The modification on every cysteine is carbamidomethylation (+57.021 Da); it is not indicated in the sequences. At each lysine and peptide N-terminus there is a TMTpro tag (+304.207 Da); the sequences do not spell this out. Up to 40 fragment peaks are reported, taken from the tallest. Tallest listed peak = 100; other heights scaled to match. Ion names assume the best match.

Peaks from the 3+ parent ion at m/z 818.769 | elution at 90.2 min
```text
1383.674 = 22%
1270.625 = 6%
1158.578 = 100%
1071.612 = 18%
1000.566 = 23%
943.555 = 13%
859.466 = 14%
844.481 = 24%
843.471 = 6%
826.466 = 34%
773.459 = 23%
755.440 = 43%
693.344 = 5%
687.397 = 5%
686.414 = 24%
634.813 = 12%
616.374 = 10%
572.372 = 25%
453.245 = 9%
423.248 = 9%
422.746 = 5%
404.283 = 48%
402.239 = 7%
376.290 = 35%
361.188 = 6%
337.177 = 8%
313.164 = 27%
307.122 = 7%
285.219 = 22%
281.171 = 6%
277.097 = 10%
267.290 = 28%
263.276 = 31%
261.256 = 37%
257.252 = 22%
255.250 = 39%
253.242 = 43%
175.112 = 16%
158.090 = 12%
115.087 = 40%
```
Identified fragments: [(402.239, "y3"), (616.374, "y5"), (859.466, "y7"), (1158.578, "y10"), (1383.674, "y12"), (404.283, "b1"), (572.372, "b3"), (686.414, "b4"), (773.459, "b5"), (844.481, "b6"), (943.555, "b7"), (1000.566, "b8"), (1071.612, "b9"), (158.090, "y1-NH3"), (634.813, "y11-H2O++"), (755.440, "b5-H2O"), (826.466, "b6-H2O"), (376.290, "a1")]
Possible peptides: {"VPANSAVGAPQPSDQDTLVQR": "very strong"}
Chemical formula: C98[13C]7H173N29[15N]2O36
Monoisotopic mass: 2453.2835 Da
Explained intensity: 56%
Bonds covered: 12 of 20
Protein match: PDZ and LIM domain 5 (Pdlim5, A0A8C2N4Q4)
Position in protein: 406-426
Organism: Cricetulus griseus
Neutral mass: 2453.285 Da

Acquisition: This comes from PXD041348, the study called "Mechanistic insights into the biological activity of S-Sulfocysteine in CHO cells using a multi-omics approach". Sample from Cricetulus griseus. Sample conditions: run type: fraction series; strain: CHO-K1 GS; material: cells; extract: tryptic peptides, high pH reversed-phase fraction; fraction: fraction 2. Protein cleavage by trypsin. Data acquired on timsTOF Pro.